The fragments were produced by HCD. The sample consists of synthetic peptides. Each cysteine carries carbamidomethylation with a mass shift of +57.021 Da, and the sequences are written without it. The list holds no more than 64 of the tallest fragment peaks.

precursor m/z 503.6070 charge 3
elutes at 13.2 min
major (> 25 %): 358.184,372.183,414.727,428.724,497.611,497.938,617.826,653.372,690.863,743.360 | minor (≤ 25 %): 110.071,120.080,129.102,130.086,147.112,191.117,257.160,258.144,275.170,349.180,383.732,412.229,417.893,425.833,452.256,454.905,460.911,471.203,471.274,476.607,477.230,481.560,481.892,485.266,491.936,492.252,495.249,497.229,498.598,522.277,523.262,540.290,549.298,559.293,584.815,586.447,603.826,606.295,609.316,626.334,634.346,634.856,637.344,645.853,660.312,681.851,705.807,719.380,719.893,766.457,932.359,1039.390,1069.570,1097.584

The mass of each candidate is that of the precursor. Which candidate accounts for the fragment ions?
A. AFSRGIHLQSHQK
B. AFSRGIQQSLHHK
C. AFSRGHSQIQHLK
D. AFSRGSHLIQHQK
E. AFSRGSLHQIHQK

The answer is D. b and y ions with a match: 9 for A, 4 for B, 8 for C, 19 for D and 13 for E.

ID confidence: near certain
Marked peaks: immonium H (110.071), immonium F (120.080), y1-H2O (129.102), y1-NH3 (130.086), y1 (147.112), a2 (191.117), y2-H2O (257.160), y2-NH3 (258.144), y2 (275.170), b7++ (372.183), y6++ (383.732), y3 (412.229), b8++ (428.724), y7++ (452.256), b9++ (485.266), y4-H2O (522.277), y4-NH3 (523.262), y4 (540.290), b10++ (549.298), b6 (606.295), b11-NH3++ (609.316), b11++ (617.826), y11-NH3++ (637.344), y11++ (645.853), y5 (653.372), b12++ (681.851), y12++ (719.380), b7 (743.360), y6 (766.457), b10 (1097.584)